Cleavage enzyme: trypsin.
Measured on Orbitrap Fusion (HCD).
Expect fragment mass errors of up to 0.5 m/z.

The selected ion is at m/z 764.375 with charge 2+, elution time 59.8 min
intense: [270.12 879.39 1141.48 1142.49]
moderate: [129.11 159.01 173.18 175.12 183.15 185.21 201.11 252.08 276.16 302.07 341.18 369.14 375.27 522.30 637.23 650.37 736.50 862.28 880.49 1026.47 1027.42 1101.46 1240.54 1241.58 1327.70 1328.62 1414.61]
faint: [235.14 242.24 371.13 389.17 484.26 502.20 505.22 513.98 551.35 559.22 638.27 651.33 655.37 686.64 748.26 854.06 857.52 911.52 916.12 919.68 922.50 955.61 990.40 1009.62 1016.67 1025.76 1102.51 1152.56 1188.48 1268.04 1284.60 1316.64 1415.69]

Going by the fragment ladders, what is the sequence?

The precursor is at m/z 764.375, its charge is 2+, and its neutral mass is 1526.735 Da.

Reading the y ions from the C-terminus, with water plus a proton (19.018) as the start:
y1 175.12: +156.10 = R
y2 276.16: +101.04 = T
y3 375.27: +99.11 = V
y4 522.30: +147.03 = F
y5 637.23: +114.93 = D
y7 879.39: +242.16 = a gap (could be E + L/I, or K/Q + N, in either order)
y8 1026.47: +147.08 = F
y9 1141.48: +115.01 = D
y10 1240.54: +99.06 = V
y11 1327.70: +87.16 = S
y12 1414.61: +86.91 = S
Mass difference, last y ion to MH+: 113.13 = L/I

For the b series, read from the N-terminus and start from a proton (1.007):
b2 201.11: +200.10 = a gap (could be A + E, or C + P, or L/I + S, or T + V, in either order)
b(n) 502.20: +301.09 = a gap (could be D + W, in either order)

So far the sequence reads LSSVDF<gap 242.16>DFVTR, with masses in place of the unread parts. Any L could be I.

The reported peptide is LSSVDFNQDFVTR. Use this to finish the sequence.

Gap 242.16 -> NQ (242.102)
Its calculated mass is 1526.737 Da, and the precursor gives 1526.735.

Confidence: confident, 99%
Fragment ions: y9 (1141.48), y9 isotope (1142.49), y7 (879.39), b3-18 (270.12), y8 (1026.47), y5 (637.23), b2 (201.11), y7 isotope (880.49), y4 (522.30), y11 (1327.70), y1 (175.12), y2 (276.16), y11 isotope (1328.62), a2 (173.18), y3 (375.27), b4-18 (369.14), y12 (1414.61), b2-18 (183.15), y10 (1240.54), y8(2+) (513.98), y6-17 (748.26), b5-18 (484.26), y5 isotope (638.27), y11-18(2+) (655.37), y12 isotope (1415.69), b5 (502.20)